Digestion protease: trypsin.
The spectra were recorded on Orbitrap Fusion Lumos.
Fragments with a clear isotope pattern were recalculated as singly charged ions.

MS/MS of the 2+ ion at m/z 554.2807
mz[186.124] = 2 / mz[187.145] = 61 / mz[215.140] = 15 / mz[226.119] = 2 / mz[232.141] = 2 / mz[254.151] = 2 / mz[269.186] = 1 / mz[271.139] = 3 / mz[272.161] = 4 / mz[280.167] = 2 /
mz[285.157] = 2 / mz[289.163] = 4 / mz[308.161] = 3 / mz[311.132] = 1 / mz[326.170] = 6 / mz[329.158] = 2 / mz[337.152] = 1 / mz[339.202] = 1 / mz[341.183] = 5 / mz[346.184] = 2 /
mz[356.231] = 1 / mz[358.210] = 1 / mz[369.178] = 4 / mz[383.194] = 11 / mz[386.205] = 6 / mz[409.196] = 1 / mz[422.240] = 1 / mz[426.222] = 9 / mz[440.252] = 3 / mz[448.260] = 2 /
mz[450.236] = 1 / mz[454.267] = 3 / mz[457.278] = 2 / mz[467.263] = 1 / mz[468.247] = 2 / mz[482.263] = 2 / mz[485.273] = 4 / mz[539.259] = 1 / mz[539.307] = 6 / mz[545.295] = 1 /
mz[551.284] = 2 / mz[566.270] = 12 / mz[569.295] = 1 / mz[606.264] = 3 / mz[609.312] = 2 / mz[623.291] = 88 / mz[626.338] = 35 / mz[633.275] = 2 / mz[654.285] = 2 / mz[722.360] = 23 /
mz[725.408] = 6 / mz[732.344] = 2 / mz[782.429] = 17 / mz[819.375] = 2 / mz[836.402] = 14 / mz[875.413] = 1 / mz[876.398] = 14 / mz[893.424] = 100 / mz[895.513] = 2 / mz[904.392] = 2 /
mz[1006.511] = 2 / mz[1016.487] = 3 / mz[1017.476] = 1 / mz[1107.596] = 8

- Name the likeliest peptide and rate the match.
  TLGNVGGYNGR
Probability correct: 99%

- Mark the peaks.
  y(2) at 232.141; y(3) at 346.184; y(5) at 566.270; y(6) at 623.291; y(7) at 722.360; y(8) at 836.402; y(9) at 893.424; y(10) at 1006.511; b(2) at 215.140; b(3) at 272.161; b(4) at 386.205; b(5) at 485.273; y(3)-NH3 at 329.158; y(6)-NH3 at 606.264; y(8)-NH3 at 819.375; y(9)-NH3 at 876.398; b(3)-H2O at 254.151; b(4)-NH3 at 369.178; b(5)-H2O at 467.263; b(5)-NH3 at 468.247; a(2) at 187.145; a(4) at 358.210; a(5) at 457.278; int GNV at 271.139; int LGN at 285.157

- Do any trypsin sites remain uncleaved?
  No, none.

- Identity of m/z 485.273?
  The peak at m/z 485.273 is the ion b(5), which here means the first 5 residues (TLGNV), charge 1+.

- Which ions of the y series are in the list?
  y2, y3, y5, y6, y7, y8, y9 and y10.

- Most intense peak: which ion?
  The annotation at m/z 893.424 is y(9), which stands for the last 9 residues (GNVGGYNGR), charge 1+.